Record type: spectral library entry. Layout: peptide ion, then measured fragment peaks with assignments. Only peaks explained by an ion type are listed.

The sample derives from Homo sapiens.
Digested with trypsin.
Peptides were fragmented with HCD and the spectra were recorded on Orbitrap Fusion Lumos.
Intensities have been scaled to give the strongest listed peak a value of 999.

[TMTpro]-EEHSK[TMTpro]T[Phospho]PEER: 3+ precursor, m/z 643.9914
175.119	48	y1
304.161	66	y2
434.257	15	b1
530.256	170	y4
563.299	24	b2
610.349	26	b5^2
611.330	999	p-98^3
613.293	20	y5-98
635.347	23	y8-98^2
637.986	24	p-18^3
651.868	205	b6-98^2
700.359	16	b3
764.914	25	b8-98^2
829.430	24	b9-98^2
Est. probability: 98%